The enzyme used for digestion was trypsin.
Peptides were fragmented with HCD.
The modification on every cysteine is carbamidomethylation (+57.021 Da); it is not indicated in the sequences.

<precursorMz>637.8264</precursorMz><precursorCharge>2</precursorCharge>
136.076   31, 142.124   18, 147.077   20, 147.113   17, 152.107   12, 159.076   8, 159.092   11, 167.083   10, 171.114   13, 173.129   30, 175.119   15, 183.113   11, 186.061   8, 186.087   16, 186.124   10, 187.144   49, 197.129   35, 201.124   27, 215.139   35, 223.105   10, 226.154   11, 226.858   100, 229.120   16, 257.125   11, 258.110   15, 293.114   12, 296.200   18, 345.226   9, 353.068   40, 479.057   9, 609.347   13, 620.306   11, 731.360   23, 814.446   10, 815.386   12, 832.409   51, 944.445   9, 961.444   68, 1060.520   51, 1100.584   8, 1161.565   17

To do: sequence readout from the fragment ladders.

The precursor ion at m/z 637.8264 carries charge 2+, so its neutral mass is 1273.638 Da.

Here is the y series, read from the C-terminus and starting from water plus a proton (19.018):
y1 147.077: +128.059 = Q
y? 731.360: +584.283 = a gap (residues unknown)
y? 832.409: +101.049 = T
y? 961.444: +129.035 = E
y? 1060.520: +99.076 = V
y? 1161.565: +101.045 = T
From the last y ion to the whole peptide (MH+): 113.08 = L/I

b ions read from the N-terminal end; the starting point is a proton (1.007):
b2 215.139: +214.132 = perhaps L/I + T (order unknown)
b? 814.446: +599.307 = a gap (residues unknown)
From the final b ion to the whole peptide (MH+ minus water): 442.19 = a gap (residues unknown)

Joining the ladders at b 814.446 and y 731.360: 270.15 = perhaps N + R (order unknown)
Joining the ladders at b 814.446 and y 147.077: 314.13 = perhaps Q + W (order unknown)

These steps get as far as LTVET[270.15][314.13]Q, leaving the gaps open. L stands for leucine or isoleucine, which have the same mass.

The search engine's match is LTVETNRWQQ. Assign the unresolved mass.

Gap 270.15 -> NR (270.144)
Gap 314.13 -> WQ (314.138)
The peptide's calculated mass is 1273.641 Da.

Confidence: 99%
Peak assignments:
m/z 961.444: y7
m/z 832.409: y6
m/z 1060.520: y8
m/z 187.144: a2
m/z 197.129: b2-18
m/z 215.139: b2
m/z 173.129: int TV-28
m/z 201.124: int TV
m/z 731.360: y5
m/z 147.077: y1
m/z 296.200: b3-18
m/z 1161.565: y9
m/z 229.120: int VE
m/z 258.110: y2-17
m/z 815.386: y6-17
m/z 159.092: imm(W)
m/z 183.113: int TV-18
m/z 257.125: y2-18
m/z 814.446: b7